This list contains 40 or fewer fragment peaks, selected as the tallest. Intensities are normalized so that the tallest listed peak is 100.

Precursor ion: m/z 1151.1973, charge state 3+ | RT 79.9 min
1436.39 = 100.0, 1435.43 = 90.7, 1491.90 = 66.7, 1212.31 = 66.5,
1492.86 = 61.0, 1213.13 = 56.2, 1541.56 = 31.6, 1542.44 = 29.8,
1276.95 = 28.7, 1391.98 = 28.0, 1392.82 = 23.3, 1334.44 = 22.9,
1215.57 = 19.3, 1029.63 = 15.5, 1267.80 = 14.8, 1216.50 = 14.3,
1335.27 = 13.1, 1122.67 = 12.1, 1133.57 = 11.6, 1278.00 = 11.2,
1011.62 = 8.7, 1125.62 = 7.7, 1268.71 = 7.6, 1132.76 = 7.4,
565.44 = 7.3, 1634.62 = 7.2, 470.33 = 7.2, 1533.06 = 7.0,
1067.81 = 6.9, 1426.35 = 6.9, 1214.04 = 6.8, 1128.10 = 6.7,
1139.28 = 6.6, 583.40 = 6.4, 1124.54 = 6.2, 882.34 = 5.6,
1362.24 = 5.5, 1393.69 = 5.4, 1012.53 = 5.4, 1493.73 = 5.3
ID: SPSVVISDDEPGYDLDLFC[+71.0371]IPNHYAEDLEK (30%)
Identified fragments: y24²⁺ (1435.43); y25²⁺ (1491.90); y20²⁺ (1212.31); y26²⁺ (1541.56); y21²⁺ (1276.95); y23²⁺ (1391.98); y22²⁺ (1334.44); y10 (1215.57); b10 (1029.63); y21-H2O²⁺ (1267.80); y10 M+1 (1216.50); y29³⁺ (1122.67); b10-H2O (1011.62); b6-H2O (565.44); y28²⁺ (1634.62); b5 (470.33); y24-H2O²⁺ (1426.35); b6 (583.40); b10-H2O M+1 (1012.53)

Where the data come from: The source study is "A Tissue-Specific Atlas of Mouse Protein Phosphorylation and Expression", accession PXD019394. This one is from Mus musculus. Sample details: run type: fraction series; material: brain; extract: whole proteome, in-gel tryptic digest; fraction: 11. The peptides come from proteins digested with trypsin. Data were collected with CID fragmentation on LTQ Orbitrap. Fragments were measured at unit resolution, so match them within 0.5 m/z.